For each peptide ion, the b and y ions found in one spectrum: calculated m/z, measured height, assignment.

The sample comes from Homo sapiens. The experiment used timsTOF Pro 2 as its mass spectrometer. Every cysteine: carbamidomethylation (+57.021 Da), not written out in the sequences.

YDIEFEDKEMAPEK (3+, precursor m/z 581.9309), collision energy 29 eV
279.098 : 186 [b2] / 352.668 : 476 [y6^2+] / 373.208 : 515 [y3] / 392.182 : 81 [b3] / 444.245 : 225 [y4] /
474.229 : 306 [y8^2+] / 521.224 : 194 [b4] / 575.286 : 256 [y5] / 585.253 : 256 [b9^2+] / 612.284 : 480 [y10^2+] /
668.293 : 426 [b5] / 676.806 : 507 [y11^2+] / 686.292 : 213 [b11^2+] / 704.328 : 310 [y6] / 733.348 : 422 [y12^2+] /
790.861 : 999 [y13^2+] / 832.423 : 50 [y7] / 912.362 : 163 [b7] / 947.450 : 190 [y8] / 1076.493 : 97 [y9] /
1169.500 : 190 [b9] / 1223.561 : 85 [y10] / 1371.577 : 186 [b11]

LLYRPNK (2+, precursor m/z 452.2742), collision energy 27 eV
227.175 : 96 [b2] / 261.156 : 90 [y2] / 358.208 : 202 [y3] / 390.239 : 48 [b3] / 514.310 : 53 [y4] /
546.340 : 90 [b4] / 643.393 : 83 [b5] / 677.373 : 999 [y5] / 757.436 : 165 [b6] / 790.457 : 498 [y6]

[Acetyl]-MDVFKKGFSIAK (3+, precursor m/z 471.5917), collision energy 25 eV
218.150 : 108 [y2] / 289.085 : 146 [b2] / 388.154 : 86 [b3] / 418.266 : 195 [y4] / 439.777 : 130 [y8^2+] /
513.311 : 406 [y9^2+] / 535.222 : 142 [b4] / 562.845 : 185 [y10^2+] / 565.334 : 125 [y5] / 598.313 : 94 [b10^2+] /
620.358 : 999 [y11^2+] / 622.356 : 101 [y6] / 750.451 : 132 [y7] / 848.433 : 103 [b7] / 878.546 : 159 [y8] /
1025.614 : 137 [y9] / 1124.683 : 26 [y10]

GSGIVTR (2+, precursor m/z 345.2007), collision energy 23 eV
202.082 : 223 [b3] / 276.167 : 372 [y2] / 315.166 : 135 [b4] / 375.235 : 725 [y3] / 488.319 : 404 [y4] /
545.341 : 999 [y5] / 632.373 : 130 [y6]

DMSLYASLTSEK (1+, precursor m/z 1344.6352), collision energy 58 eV
334.107 : 999 [b3] / 363.187 : 585 [y3] / 447.191 : 257 [b4] / 464.235 : 614 [y4] / 577.319 : 350 [y5] /
610.254 : 392 [b5] / 664.351 : 778 [y6] / 681.291 : 300 [b6] / 735.388 : 157 [y7] / 768.323 : 178 [b7] /
881.407 : 357 [b8] / 898.452 : 78 [y8] / 982.455 : 243 [b9] / 1098.568 : 485 [y10] / 1198.530 : 385 [b11] /
1229.608 : 435 [y11]